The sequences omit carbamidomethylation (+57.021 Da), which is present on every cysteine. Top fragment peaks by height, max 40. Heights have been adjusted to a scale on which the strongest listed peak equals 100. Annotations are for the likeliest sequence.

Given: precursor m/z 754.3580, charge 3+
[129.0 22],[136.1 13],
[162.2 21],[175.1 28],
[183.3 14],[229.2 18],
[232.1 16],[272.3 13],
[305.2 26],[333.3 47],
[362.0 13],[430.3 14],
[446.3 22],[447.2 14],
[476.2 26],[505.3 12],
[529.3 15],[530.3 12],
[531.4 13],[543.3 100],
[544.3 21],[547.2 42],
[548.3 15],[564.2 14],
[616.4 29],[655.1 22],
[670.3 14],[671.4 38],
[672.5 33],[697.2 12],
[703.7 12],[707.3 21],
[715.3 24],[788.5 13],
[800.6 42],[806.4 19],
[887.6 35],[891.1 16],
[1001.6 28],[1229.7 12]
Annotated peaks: 175.1 [y(1)+], 333.3 [y(3)+], 446.3 [y(4)+], 543.3 [y(5)+], 272.3 [y(5)++], 671.4 [y(6)+], 800.6 [y(7)+], 887.6 [y(8)+], 1001.6 [y(9)+], 1229.7 [y(11)+], 305.2 [b(2)+], 362.0 [b(3)+], 476.2 [b(4)+], 547.2 [b(5)+], 707.3 [b(6)+], 806.4 [b(7)+], 529.3 [b(5)-H2O+], 788.5 [b(7)-H2O+], 162.2 [a(1)+], 544.3 [y(5)+ 13C], 548.3 [b(5)+ 13C]
Proposed peptide: [+42.0106]-FDGNACVILNNNSEQPIGTR 0.85
Mass error: -0.9 ppm
Matched intensity: 65%

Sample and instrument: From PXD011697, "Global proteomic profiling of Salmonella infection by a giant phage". Derived from Salmonella phage SPN3US. Experimental condition: material: cells; medium: M9CA medium with glucose. Enzymatic digestion was performed using trypsin. Mass spectrometer used: Orbitrap Fusion Lumos. Fragment m/z values are accurate only to about 0.5.